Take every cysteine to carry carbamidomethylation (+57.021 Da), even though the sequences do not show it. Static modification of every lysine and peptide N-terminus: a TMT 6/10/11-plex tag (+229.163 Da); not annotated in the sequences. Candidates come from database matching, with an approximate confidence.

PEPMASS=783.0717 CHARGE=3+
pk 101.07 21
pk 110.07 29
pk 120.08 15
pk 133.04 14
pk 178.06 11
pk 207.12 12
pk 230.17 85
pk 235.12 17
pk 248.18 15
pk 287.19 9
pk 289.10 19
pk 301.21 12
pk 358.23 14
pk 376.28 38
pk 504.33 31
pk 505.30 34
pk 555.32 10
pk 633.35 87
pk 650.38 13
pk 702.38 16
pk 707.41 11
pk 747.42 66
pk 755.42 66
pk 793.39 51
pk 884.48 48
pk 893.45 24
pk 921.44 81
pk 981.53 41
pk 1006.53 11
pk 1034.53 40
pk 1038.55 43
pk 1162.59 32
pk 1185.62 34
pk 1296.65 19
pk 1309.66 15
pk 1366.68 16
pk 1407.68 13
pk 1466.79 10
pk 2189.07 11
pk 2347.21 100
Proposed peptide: AGFQCQIQFGPHNEQK
Probability: 99%
Chemical formula: C98[13C]8H161N27[15N]2O29S
Calculated monoisotopic mass: 2346.1945 Da
Precursor mass error: -0.5 ppm
Bond coverage: 14 of 15
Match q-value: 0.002
Protein: Talin-1 (TLN1, Q9Y490)
Residues: 239-254
Species: Homo sapiens
Observed mass: 2346.193 Da
Peptide ends: one end was not made by the enzyme
Order not shown by the fragments: N13-E14
Explained peaks:
y1: 376.28
y2: 504.33
y4: 747.42
y5: 884.48
y6: 981.53
y7: 1038.55
y8: 1185.62
b1: 301.21
b2: 358.23
b3: 505.30
b4: 633.35
b5: 793.39
b6: 921.44
b7: 1034.53
b8: 1162.59
b9: 1309.66
b10: 1366.68
y9-NH3: 1296.65
a6: 893.45
a7: 1006.53
precursor: 2347.21
internal PH-CO: 207.12
internal PH: 235.12
internal QC: 289.10
imm(Q): 101.07
imm(H): 110.07
imm(F): 120.08
imm(C(cam)): 133.04
intact tag: 230.17

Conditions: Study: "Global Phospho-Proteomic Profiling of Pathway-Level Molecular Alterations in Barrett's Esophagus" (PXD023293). Sample: Homo sapiens. The sample: material: esophageal biopsy; multiplexed: Barrett's esophagus, paired adjacent normal and non-Barrett's control biopsies. Digestion: trypsin. Spectra were acquired on Q Exactive HF-X. Fragment peaks have been charge-reduced to 1+ wherever their charge could be determined.